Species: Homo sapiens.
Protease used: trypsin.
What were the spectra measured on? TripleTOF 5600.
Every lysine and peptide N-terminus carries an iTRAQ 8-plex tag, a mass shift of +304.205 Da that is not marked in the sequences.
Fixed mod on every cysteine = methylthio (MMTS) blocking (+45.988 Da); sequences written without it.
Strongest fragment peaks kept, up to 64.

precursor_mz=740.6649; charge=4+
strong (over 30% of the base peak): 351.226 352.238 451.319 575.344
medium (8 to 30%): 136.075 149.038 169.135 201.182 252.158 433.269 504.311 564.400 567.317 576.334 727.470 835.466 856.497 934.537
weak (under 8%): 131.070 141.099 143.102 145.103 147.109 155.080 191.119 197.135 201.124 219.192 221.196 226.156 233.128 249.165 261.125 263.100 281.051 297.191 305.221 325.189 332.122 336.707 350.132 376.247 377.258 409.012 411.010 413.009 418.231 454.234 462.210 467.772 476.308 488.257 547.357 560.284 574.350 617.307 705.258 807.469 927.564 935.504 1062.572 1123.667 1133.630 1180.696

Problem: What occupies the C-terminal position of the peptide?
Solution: Lysine, K.

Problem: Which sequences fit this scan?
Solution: AGAAPYVQAFDSLLAGPVAEYLK (prob. 0.99)

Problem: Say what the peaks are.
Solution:
ion	m/z
y1	451.319
y2	564.400
y3	727.470
y4	856.497
y7	1123.667
y8	1180.696
b1	376.247
b2	433.269
b3	504.311
b4	575.344
b6	835.466
b7	934.537
b8	1062.572
b9	1133.630
a3	476.308
a6	807.469
int(SL)	201.124
int(PY-CO)	233.128
int(PY)	261.125
int(AGPV)	325.189
int(FDS-H2O)	332.122
int(FDS)	350.132
imm(Y)	136.075